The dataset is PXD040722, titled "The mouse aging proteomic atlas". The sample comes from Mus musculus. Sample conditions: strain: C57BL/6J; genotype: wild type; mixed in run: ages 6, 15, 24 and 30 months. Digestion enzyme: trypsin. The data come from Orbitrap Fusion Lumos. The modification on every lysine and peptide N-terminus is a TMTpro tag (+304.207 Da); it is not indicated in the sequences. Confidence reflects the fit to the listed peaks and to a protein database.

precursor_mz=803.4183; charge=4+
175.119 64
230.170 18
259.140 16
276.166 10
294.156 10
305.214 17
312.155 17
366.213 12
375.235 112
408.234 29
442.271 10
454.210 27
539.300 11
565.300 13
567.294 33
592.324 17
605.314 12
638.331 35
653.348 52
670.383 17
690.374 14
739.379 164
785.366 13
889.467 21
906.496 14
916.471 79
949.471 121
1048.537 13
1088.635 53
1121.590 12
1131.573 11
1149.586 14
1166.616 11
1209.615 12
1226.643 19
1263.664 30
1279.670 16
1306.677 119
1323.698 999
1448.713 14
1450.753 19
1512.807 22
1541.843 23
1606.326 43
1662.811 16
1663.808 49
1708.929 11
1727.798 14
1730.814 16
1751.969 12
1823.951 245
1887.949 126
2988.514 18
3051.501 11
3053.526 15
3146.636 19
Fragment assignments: 175.119 = y(1), 259.140 = y(2)-NH3, 276.166 = y(2), 305.214 = tag ion, 312.155 = int(PVD), 375.235 = y(3), 408.234 = int(PPGR), 565.300 = y(10)++, 592.324 = b(3), 605.314 = y(11)-NH3++, 653.348 = y(12)-H2O++, 690.374 = y(6), 889.467 = b(6)-NH3, 906.496 = b(6), 916.471 = y(8), 1209.615 = y(11)-NH3, 1226.643 = y(11), 1263.664 = b(9), 1306.677 = y(12)-NH3, 1323.698 = y(12), 1512.807 = b(12)-CH4SO, 1708.929 = b(14)-CH4SO, 1823.951 = b(15)-CH4SO, 1887.949 = b(15)
Matches:
#1 ASEASRPIM[Oxidation]AQNPVDPPGRPEVTDVTR: 90%
Calculated mass: 3209.6424 Da | Precursor mass error: +0.5 ppm | Cleavages seen: 11 of 26 | Precursor neutral mass: 3209.644 Da